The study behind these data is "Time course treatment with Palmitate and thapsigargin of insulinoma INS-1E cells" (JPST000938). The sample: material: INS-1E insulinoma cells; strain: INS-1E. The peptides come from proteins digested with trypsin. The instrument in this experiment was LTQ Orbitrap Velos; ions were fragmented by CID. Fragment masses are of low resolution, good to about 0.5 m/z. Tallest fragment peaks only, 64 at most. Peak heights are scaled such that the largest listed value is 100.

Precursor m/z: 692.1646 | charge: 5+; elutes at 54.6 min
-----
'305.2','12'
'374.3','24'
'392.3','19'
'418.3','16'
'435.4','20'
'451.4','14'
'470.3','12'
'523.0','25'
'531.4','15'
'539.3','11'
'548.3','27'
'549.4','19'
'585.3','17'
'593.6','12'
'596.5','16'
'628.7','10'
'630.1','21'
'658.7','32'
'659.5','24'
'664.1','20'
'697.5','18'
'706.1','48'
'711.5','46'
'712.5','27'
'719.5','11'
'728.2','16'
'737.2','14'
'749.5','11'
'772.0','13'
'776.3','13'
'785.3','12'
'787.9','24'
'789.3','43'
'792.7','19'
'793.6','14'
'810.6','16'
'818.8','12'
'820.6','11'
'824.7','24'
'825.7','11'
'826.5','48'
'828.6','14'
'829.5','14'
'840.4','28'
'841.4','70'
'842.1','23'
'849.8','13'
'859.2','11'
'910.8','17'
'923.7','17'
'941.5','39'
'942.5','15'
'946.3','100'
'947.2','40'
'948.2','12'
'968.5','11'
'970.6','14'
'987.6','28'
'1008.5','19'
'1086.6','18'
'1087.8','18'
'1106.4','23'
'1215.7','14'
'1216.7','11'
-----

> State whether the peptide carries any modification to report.
Yes, it has an iTRAQ 8-plex tag on the N-terminus.

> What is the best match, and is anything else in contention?
[+304.2054]-SFGTEDRPTDRPIPPRDEVFEYIIFR, confident, 99%

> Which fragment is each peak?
[(946.3, "y15++"), (841.4, "y13++"), (706.1, "b10++"), (826.5, "b5"), (711.5, "y5"), (941.5, "b6"), (840.4, "y6"), (987.6, "y7"), (712.5, "y5 iso1"), (548.3, "y4"), (435.4, "y3"), (792.7, "y12++"), (392.3, "b1"), (1086.6, "y8"), (697.5, "b4"), (596.5, "b3"), (531.4, "y4-NH3"), (942.5, "b6 iso1"), (1215.7, "y9"), (970.6, "y7-NH3 or b22+++"), (305.2, "y2-NH3"), (539.3, "b2"), (1216.7, "y9 iso1")]

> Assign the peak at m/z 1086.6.
Ion y8 is the peak at m/z 1086.6: the last 8 residues (VFEYIIFR), charge 1+.